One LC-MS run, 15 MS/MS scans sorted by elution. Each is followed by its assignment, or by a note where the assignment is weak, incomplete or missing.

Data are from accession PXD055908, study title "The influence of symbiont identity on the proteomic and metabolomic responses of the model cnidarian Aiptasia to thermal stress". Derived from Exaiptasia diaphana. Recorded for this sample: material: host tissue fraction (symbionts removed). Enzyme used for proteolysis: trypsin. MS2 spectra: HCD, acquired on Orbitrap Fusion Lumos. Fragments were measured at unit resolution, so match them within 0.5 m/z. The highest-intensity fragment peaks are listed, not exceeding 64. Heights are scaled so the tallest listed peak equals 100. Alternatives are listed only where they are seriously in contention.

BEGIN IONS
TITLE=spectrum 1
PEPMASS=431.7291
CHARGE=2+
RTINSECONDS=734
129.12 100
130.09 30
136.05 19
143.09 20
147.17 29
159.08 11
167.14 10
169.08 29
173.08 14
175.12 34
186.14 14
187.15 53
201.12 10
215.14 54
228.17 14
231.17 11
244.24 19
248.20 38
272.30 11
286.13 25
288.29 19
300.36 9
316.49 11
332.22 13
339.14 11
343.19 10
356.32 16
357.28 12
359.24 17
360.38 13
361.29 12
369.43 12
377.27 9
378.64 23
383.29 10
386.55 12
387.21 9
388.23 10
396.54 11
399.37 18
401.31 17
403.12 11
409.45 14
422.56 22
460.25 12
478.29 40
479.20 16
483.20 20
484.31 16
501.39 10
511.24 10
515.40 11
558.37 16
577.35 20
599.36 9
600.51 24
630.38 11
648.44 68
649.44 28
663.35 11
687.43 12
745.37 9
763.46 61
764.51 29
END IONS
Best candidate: VDAVTETK
Confidence: confident
Not ruled out: none in contention
Modifications: none
Theoretical neutral mass: 861.4444 Da
Backbone bonds with an ion: 7 of 7
Annotation:
ion	m/z
y1 +K	147.17
y2 +T	248.20
y3 +E	377.27
y4 +T	478.29
y5 +V	577.35
y6 +A	648.44
y7 +D	763.46
b2 +VD	215.14
b3 +A	286.13
y1-H2O	129.12
y3-H2O	359.24
y4-H2O	460.25
y6-H2O	630.38
y7-H2O	745.37
a2	187.15
y4 isotope	479.20
y6 isotope	649.44
y7 isotope	764.51

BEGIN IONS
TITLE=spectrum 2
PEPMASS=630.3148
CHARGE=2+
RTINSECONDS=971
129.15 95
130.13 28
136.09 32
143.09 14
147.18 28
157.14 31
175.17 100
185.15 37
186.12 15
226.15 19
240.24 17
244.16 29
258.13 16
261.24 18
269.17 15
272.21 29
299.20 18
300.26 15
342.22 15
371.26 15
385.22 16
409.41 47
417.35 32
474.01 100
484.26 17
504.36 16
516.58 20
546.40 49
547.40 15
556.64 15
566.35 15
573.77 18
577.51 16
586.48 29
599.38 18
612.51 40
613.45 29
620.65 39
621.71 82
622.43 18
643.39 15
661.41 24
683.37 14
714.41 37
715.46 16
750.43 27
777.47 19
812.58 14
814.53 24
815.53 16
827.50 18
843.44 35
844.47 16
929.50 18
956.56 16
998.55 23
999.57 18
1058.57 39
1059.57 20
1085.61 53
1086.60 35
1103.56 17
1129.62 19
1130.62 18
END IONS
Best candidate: LAEERDELER
Confidence: confident
Not ruled out: none in contention
Modifications: none
Theoretical neutral mass: 1258.6153 Da
Backbone bonds with an ion: 8 of 9
Annotation:
ion	m/z
y1 +R	175.17
y3 +LE	417.35
y4 +E	546.40
y5 +D	661.41
y6++ +R	409.41
y7++ +E	474.01
b2 +LA	185.15
b5 +EER	599.38
b6 +D	714.41
b7 +E	843.44
b8 +L	956.56
b9 +E	1085.61
y5-H2O	643.39
y7-NH3	929.50
y8-NH3	1058.57
a2 or y1-H2O	157.14
prec-H2O++	621.71
y4 isotope	547.40
b6 isotope	715.46
b7 isotope	844.47
y8-NH3 isotope	1059.57
b9 isotope	1086.60

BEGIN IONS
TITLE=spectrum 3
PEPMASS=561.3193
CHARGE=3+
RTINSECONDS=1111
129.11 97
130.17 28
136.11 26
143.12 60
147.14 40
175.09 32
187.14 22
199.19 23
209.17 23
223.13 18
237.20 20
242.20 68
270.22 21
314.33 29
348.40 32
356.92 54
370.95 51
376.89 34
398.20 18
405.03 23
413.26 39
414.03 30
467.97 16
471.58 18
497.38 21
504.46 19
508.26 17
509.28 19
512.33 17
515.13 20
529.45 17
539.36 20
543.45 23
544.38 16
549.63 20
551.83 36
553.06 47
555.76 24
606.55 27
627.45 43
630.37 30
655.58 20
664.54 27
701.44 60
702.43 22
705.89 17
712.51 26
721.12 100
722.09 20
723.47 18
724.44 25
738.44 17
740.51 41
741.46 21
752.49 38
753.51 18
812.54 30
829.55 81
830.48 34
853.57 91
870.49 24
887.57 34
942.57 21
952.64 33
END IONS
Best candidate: RLKNDLIQANNQVR
Confidence: fairly confident
Not ruled out: none in contention
Modifications: none
Theoretical neutral mass: 1680.9383 Da
Backbone bonds with an ion: 8 of 13
Annotation:
ion	m/z
y1 +R	175.09
y5	630.37
y6 +A	701.44
y7 +Q	829.55
y8 +I	942.57
b2 +RL	270.22
b4 +KN	512.33
b5 +D	627.45
b5++	314.33
b6 +L	740.51
b6++	370.95
b7 +I	853.57
b6-NH3	723.47
a1	129.11
a2	242.20
a6	712.51
y6 isotope	702.43
b6 isotope	741.46
y7 isotope	830.48

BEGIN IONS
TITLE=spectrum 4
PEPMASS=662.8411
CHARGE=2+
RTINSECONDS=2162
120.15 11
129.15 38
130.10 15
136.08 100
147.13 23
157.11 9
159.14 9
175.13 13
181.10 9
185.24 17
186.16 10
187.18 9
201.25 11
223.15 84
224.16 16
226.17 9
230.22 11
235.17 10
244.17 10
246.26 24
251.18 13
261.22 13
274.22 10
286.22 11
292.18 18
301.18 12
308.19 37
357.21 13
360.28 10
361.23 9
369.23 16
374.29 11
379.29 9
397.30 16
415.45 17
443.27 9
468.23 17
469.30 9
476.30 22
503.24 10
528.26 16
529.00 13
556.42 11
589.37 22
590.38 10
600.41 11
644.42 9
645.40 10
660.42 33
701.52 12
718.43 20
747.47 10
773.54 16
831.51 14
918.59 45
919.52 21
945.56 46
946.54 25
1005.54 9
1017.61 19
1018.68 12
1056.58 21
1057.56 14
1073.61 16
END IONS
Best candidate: SGYVSLNTELNK
Confidence: confident
Not ruled out: none in contention
Modifications: none
Theoretical neutral mass: 1323.6670 Da
Backbone bonds with an ion: 8 of 11
Annotation:
ion	m/z
y1 +K	147.13
y2 +N	261.22
y3 +L	374.29
y4 +E	503.24
y6 +NT	718.43
y7 +L	831.51
y8 +S	918.59
y9 +V	1017.61
b3 +SGY	308.19
y1-H2O	129.15
y2-NH3	244.17
b5-H2O	476.30
b6-H2O	589.37
a4	379.29
imm Y	136.08
b6-H2O isotope	590.38
y8 isotope	919.52
y9 isotope	1018.68

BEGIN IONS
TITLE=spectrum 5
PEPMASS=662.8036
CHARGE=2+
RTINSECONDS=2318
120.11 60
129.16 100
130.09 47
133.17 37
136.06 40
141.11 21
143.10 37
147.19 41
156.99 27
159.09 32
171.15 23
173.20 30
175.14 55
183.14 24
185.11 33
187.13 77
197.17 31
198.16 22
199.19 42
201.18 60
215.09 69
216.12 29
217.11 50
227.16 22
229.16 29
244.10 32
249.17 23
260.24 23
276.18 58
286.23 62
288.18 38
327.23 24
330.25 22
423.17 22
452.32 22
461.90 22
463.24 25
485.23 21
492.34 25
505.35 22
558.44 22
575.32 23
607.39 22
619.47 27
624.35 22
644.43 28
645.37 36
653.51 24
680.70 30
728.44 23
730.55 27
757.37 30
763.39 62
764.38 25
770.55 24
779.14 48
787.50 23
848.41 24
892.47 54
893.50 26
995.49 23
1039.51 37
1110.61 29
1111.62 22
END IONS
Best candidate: DVAFEVGDTDTR
Confidence: confident
Not ruled out: none in contention
Modifications: none
Theoretical neutral mass: 1323.5943 Da
Backbone bonds with an ion: 8 of 11
Annotation:
ion	m/z
y1 +R	175.14
y2 +T	276.18
y4 +TD	492.34
y5 +D	607.39
y7 +VG	763.39
y8 +E	892.47
y9 +F	1039.51
y10 +A	1110.61
b2 +DV	215.09
b3 +A	286.23
b2-H2O	197.17
a2	187.13
imm F	120.11
y7 isotope	764.38
y8 isotope	893.50
y10 isotope	1111.62

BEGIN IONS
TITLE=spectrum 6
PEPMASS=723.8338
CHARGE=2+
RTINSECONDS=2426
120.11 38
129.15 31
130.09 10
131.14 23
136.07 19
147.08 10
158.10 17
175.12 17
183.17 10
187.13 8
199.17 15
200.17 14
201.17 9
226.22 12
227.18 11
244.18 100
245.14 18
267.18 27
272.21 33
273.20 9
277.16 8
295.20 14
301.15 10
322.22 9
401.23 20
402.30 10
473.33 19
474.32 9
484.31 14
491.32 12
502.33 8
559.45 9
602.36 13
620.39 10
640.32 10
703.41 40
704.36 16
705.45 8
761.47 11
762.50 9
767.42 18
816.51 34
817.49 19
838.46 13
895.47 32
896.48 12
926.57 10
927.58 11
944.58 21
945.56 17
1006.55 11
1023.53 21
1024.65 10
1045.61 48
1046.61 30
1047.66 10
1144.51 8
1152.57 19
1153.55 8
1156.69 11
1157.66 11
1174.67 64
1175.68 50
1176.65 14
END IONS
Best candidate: FFEQGAFEQTSR
Confidence: confident
Not ruled out: none in contention
Modifications: none
Theoretical neutral mass: 1445.6575 Da
Backbone bonds with an ion: 8 of 11
Annotation:
ion	m/z
y1 +R	175.12
y4 +QTS	491.32
y5 +E	620.39
y6 +F	767.42
y7 +A	838.46
y8 +G	895.47
y9 +Q	1023.53
y10 +E	1152.57
b2 +FF	295.20
y1-NH3	158.10
y2-H2O	244.18
y4-H2O	473.33
y5-H2O	602.36
b2-H2O	277.16
a2	267.18
y8 isotope	896.48
y9 isotope	1024.65
y10 isotope	1153.55

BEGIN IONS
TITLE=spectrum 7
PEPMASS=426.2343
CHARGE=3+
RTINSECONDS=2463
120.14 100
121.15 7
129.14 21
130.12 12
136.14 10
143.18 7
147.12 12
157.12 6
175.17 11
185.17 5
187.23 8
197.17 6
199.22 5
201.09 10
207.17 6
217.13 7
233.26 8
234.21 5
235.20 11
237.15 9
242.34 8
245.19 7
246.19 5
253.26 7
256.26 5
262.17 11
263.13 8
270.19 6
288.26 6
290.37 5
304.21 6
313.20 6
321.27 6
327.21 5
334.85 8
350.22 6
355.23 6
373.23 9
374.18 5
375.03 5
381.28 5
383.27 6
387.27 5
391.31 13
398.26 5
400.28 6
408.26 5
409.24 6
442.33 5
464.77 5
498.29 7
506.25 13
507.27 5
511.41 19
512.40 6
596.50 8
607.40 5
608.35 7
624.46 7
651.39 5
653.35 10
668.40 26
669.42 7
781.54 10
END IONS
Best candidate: IRIQLFDEDK
Confidence: confident
Not ruled out: none in contention
Modifications: none
Theoretical neutral mass: 1275.6823 Da
Backbone bonds with an ion: 8 of 9
Annotation:
ion	m/z
y1 +K	147.12
y2 +D	262.17
y3 +E	391.31
y4 +D	506.25
y5 +F	653.35
y5++	327.21
b2 +IR	270.19
b3 +I	383.27
b4 +Q	511.41
b5 +L	624.46
y1-H2O	129.14
y3-H2O	373.23
b2-NH3	253.26
a2	242.34
imm F	120.14
y4 isotope	507.27
b4 isotope	512.40

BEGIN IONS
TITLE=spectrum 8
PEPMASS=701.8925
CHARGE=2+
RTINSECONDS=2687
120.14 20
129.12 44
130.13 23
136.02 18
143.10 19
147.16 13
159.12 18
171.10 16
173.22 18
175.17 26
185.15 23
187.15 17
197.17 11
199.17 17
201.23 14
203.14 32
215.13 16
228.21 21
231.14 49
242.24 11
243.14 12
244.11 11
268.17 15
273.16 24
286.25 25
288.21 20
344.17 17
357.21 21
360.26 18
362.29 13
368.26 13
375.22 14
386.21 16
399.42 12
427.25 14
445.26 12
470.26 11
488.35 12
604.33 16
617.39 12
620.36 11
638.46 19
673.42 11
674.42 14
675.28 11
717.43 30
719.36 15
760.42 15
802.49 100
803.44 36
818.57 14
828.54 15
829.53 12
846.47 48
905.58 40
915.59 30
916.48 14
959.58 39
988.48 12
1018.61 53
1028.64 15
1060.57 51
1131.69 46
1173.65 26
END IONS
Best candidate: TTTALLPTLENTK
Confidence: confident
Not ruled out: none in contention
Modifications: none
Theoretical neutral mass: 1401.7715 Da
Backbone bonds with an ion: 7 of 12
Annotation:
ion	m/z
y1 +K	147.16
y3 +NT	362.29
y5 +LE	604.33
y7 +PT	802.49
y8 +L	915.59
y9 +L	1028.64
b2 +TT	203.14
b4 +TA	375.22
b5 +L	488.35
y1-H2O	129.12
y2-NH3	231.14
b2-H2O	185.15
b3-H2O	286.25
b4-H2O	357.21
b5-H2O	470.26
a2	175.17
y3-H2O or y6-H2O++	344.17
y7 isotope	803.44
y8 isotope	916.48

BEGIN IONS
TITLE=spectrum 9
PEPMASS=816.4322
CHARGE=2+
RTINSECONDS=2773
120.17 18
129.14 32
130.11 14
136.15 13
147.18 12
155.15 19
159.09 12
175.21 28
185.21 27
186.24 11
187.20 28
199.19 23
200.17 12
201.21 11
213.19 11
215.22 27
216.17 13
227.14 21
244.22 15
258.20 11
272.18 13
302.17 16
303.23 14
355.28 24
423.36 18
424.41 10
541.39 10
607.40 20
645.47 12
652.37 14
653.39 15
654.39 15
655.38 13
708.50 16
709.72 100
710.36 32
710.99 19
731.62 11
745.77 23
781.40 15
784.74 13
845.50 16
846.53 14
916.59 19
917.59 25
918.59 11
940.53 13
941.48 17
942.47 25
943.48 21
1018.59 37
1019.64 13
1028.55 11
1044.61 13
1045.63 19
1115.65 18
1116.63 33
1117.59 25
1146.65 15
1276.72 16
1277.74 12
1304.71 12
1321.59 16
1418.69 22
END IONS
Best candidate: TLISAGAPVNTPSEFK
Confidence: leaning
Not ruled out: none in contention
Annotation:
ion	m/z
y1 +K	147.18
y3 +EF	423.36
y5 +PS	607.40
y6 +T	708.50
y9 +PVN	1018.59
y11 +GA	1146.65
y13 +SA	1304.71
y14++ +I	709.72
b2 +TL	215.22
y1-H2O	129.14
a2	187.20
imm F	120.17
y9 isotope	1019.64

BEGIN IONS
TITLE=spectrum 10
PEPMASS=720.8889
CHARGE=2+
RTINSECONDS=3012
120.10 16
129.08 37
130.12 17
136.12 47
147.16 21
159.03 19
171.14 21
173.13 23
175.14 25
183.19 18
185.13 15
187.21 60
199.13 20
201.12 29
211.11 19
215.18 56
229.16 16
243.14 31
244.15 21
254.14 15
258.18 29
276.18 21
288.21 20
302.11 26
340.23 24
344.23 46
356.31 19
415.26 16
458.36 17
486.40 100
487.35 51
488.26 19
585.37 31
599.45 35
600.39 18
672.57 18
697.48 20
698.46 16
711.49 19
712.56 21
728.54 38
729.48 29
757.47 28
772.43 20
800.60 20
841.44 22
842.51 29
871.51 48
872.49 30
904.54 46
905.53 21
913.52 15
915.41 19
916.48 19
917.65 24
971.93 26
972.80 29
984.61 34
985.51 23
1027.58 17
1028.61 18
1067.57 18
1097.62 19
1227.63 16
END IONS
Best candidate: TLEIINGDAPELR
Confidence: fairly confident
Not ruled out: none in contention
Modifications: none
Theoretical neutral mass: 1439.7620 Da
Backbone bonds with an ion: 8 of 12
Annotation:
ion	m/z
y1 +R	175.14
y2 +L	288.21
y5 +APE	585.37
y7 +GD	757.47
y8 +N	871.51
y9 +I	984.61
y10 +I	1097.62
b2 +TL	215.18
b3 +E	344.23
a2	187.21
y8 isotope	872.49
y9 isotope	985.51

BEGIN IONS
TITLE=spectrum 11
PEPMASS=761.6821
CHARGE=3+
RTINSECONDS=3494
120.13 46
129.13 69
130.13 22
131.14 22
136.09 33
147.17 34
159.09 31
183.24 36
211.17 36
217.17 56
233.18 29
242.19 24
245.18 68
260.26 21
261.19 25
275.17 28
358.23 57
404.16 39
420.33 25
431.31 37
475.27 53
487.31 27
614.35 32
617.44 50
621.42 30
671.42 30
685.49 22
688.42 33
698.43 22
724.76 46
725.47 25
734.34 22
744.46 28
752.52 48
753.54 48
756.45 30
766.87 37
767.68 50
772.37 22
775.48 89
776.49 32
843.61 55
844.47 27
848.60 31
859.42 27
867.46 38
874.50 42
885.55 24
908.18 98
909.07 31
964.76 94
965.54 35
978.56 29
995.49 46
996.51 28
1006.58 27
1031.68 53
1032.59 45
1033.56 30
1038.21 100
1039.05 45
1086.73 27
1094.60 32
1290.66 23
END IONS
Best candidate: (-17.03)-QYEALYPADDKFSTPDFHR
Confidence: fairly confident
Not ruled out: none in contention
Modifications: cyclisation to pyroglutamate on the N-terminus
Theoretical neutral mass: 2282.0280 Da
Backbone bonds with an ion: 10 of 18
Annotation:
ion	m/z
y5	671.42
y6 +T	772.37
y7 +S	859.42
y8 +F	1006.58
y13++	766.87
y14++ +Y	848.60
y18++	1086.73
y18+++	724.76
b2 +(-17.03)-QY	275.17
b3 +E	404.16
b4 +A	475.27
b13++	756.45
b6-NH3	734.34
imm F	120.13
imm Y	136.09

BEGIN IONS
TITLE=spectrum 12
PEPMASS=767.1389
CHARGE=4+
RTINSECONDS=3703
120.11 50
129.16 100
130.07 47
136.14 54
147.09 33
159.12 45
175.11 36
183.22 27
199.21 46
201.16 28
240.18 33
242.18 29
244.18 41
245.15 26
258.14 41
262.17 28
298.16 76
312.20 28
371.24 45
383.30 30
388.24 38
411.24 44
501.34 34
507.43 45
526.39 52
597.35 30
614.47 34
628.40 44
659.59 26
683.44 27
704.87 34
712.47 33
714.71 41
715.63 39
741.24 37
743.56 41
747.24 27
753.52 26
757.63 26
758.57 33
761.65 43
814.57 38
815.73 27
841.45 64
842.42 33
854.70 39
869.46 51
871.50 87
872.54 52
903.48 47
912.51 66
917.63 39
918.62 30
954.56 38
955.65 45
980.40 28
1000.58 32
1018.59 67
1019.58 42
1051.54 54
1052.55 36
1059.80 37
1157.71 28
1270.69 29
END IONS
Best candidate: unassigned

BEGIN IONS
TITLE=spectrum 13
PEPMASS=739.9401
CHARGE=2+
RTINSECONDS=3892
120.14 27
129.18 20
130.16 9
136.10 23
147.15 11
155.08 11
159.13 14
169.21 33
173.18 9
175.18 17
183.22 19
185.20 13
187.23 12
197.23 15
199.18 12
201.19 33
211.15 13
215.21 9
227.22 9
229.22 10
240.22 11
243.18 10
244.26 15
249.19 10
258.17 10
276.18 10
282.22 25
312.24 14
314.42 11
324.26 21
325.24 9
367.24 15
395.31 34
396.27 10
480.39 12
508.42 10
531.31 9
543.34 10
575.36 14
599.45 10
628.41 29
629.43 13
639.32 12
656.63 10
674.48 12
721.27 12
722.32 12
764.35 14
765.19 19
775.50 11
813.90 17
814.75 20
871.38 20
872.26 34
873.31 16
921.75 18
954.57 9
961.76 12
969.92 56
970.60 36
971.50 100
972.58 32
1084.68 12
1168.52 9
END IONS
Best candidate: APILIPSIVNQWK
Confidence: fairly confident
Not ruled out: none in contention
Modifications: none
Theoretical neutral mass: 1477.8657 Da
Backbone bonds with an ion: 6 of 12
Annotation:
ion	m/z
y1 +K	147.15
y4 +NQW	575.36
y8	971.50
y9 +I	1084.68
y10++ +L	599.45
b2 +AP	169.21
b3 +I	282.22
b4 +L	395.31
b5 +I	508.42
y1-H2O	129.18
y8-NH3	954.57
a4	367.24
a5	480.39
y5 or b7-H2O	674.48
imm W	159.13
b4 isotope	396.27
y8 isotope	972.58

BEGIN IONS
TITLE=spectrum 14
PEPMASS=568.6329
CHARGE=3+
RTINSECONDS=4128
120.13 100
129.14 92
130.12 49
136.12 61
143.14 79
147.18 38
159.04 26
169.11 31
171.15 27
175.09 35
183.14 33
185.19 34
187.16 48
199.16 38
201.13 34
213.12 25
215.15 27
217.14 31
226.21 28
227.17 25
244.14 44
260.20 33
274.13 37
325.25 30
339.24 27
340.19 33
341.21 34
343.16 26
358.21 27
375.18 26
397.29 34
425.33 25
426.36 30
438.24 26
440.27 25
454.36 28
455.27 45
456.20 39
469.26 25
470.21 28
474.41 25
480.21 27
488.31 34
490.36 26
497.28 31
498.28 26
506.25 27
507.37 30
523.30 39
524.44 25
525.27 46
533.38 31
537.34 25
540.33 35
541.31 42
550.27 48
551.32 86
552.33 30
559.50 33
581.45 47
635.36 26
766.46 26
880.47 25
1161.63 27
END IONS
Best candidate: GLSEGVPALDNYLDKL
Confidence: fairly confident
Not ruled out: none in contention
Modifications: none
Theoretical neutral mass: 1702.8778 Da
Backbone bonds with an ion: 7 of 15
Annotation:
ion	m/z
y2 +KL	260.20
y3 +D	375.18
y4 +L	488.31
y7 +DNY	880.47
y8++ +L	497.28
y10 +PA	1161.63
y10++	581.45
b2 +GL	171.15
y3-NH3	358.21
a2	143.14
b10++ or y4-H2O	470.21
imm Y	136.12

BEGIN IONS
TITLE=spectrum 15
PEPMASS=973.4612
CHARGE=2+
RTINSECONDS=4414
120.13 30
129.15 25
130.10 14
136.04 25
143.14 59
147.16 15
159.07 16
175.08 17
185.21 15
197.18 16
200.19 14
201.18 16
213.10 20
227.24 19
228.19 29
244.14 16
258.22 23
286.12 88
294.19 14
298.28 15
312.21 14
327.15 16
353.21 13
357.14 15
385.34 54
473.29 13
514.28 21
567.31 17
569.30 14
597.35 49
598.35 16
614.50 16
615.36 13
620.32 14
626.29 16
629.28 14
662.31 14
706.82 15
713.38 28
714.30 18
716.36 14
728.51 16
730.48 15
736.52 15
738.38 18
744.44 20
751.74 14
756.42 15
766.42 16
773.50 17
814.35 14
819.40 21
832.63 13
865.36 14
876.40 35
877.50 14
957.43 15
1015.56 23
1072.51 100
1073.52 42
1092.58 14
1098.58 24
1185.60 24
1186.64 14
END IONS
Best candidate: unidentified